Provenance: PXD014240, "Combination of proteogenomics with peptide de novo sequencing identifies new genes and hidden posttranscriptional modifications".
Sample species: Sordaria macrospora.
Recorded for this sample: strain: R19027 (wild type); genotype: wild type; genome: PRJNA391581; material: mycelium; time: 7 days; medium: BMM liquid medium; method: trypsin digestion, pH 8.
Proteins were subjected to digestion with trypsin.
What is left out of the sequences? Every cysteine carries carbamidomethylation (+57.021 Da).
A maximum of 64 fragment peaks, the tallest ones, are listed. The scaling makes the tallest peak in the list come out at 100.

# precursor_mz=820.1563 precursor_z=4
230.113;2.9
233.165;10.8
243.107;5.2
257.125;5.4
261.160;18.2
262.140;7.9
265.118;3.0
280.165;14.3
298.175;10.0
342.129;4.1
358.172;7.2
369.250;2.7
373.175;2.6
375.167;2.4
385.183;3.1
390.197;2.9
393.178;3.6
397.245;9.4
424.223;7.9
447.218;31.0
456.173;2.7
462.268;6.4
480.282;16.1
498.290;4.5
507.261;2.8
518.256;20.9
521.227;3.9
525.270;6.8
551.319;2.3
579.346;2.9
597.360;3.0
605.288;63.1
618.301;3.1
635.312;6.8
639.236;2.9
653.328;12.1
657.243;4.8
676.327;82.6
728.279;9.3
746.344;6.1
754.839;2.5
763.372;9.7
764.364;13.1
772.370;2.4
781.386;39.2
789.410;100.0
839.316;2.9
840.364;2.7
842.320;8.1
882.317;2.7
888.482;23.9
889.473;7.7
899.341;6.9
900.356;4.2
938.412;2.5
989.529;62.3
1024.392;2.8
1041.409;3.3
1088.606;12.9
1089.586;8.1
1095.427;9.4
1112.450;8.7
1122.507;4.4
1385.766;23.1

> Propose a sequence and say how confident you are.
LFYTQQPDENSNANGAAAPSLVTVIASAGQDK, 0.99

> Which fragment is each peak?
230.113 internal TQ
233.165 a2
243.107 internal ANG
257.125 internal QQ
261.160 b2
262.140 y2
265.118 internal YT
280.165 internal PSL-H2O
298.175 internal PSL
342.129 internal PDE
358.172 internal TQQ
373.175 y3-NH3
375.167 internal YTQ-H2O
390.197 y3
393.178 internal YTQ
397.245 internal PSLV
424.223 b3
447.218 y4
456.173 internal PDEN
498.290 internal PSLVT
507.261 b4-H2O
518.256 y5
525.270 b4
597.360 internal PSLVTV
605.288 y6
635.312 b5-H2O
653.328 b5
657.243 internal PDENSN
676.327 y7
763.372 b6-H2O
764.364 b6-NH3
781.386 b6
789.410 y8
888.482 y9
989.529 y10
1088.606 y11
1122.507 b9
1385.766 y14